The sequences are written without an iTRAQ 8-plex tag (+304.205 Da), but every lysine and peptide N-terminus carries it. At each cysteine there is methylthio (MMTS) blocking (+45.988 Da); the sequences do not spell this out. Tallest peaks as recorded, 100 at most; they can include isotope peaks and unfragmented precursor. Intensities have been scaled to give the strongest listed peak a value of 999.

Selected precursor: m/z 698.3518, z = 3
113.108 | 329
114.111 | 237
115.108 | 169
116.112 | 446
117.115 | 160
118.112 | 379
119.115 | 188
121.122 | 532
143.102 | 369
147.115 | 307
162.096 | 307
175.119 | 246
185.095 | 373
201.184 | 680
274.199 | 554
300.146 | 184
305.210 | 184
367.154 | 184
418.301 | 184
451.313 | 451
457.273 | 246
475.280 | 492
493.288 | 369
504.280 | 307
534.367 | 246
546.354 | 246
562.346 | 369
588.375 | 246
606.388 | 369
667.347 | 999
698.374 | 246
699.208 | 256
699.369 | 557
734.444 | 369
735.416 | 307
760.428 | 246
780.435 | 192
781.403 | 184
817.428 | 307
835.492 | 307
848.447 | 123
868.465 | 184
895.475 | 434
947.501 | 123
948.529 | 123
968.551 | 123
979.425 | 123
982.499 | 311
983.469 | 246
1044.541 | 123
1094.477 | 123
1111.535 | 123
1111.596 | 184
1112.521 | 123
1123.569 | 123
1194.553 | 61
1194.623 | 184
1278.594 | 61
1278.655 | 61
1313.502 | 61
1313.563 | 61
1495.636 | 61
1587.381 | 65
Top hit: STLQTM[Oxidation]ESDIYTEVR (confidence 0.99)
Monoisotopic mass: 2092.0301 Da | Mass error: +1.7 ppm | Cleavages seen: 10 of 14 | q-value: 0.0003 | From protein: Cytoskeleton-associated protein 4 (CKAP4, Q07065)
Fragment ions: 175.119 (y1) | 504.280 (y4) | 667.347 (y5) | 780.435 (y6) | 895.475 (y7) | 1111.535 (y9) | 493.288 (b2) | 606.388 (b3) | 734.444 (b4) | 835.492 (b5) | 982.499 (b6) | 475.280 (b2-H2O) | 588.375 (b3-H2O) | 113.108 (reporter ion) | 114.111 (reporter ion) | 115.108 (reporter ion) | 116.112 (reporter ion) | 117.115 (reporter ion) | 118.112 (reporter ion) | 119.115 (reporter ion) | 121.122 (reporter ion)

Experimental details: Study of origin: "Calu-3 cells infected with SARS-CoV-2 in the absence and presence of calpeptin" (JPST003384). Species of origin: Homo sapiens. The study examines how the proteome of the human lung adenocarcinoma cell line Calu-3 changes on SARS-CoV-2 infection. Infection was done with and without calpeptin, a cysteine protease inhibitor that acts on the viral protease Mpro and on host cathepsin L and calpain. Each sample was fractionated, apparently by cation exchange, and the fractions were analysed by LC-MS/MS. Conditions of this sample: strain: Calu-3; material: cells. Proteins were proteolysed with trypsin. The mass spectrometer used for acquisition was TripleTOF 5600.